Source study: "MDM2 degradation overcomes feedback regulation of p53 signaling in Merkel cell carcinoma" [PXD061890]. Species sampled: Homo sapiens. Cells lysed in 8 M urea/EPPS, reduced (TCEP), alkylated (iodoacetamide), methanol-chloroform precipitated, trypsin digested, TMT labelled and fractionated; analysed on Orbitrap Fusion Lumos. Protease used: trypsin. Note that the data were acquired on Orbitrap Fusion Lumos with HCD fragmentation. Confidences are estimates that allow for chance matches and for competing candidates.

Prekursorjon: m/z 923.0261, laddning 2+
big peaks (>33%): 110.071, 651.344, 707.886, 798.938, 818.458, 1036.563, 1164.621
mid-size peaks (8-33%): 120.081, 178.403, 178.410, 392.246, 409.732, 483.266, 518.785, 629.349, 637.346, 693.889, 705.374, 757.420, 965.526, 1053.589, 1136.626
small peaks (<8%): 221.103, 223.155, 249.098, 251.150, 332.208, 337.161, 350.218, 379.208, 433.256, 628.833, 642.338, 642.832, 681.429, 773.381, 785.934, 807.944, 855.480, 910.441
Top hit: [+304.2071]-SPSELFAQHIVTIV [0.99]
Monoisotopic mass: 1844.0368 Da
Mass error: +0.4 ppm
Backbone bonds with an ion: 10 of 13
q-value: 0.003
Order not fixed by the main ion series: P2-E4, I13-V14
Annotation:
m/z 110.071: imm(H)
m/z 120.081: imm(F)
m/z 223.155: int. HI-CO
m/z 251.150: int. HI
m/z 337.161: int. AQH
m/z 350.218: int. HIV
m/z 379.208: int. QHI
m/z 392.246: b1
m/z 642.338: b9-H2O++
m/z 642.832: b9-NH3++
m/z 651.344: b9++
m/z 681.429: y6
m/z 705.374: b4
m/z 707.886: b10++
m/z 757.420: b11++
m/z 798.938: b12-H2O++
m/z 807.944: b12++
m/z 818.458: b5
m/z 855.480: b13-H2O++
m/z 965.526: b6
m/z 1036.563: b7
m/z 1136.626: a8
m/z 1164.621: b8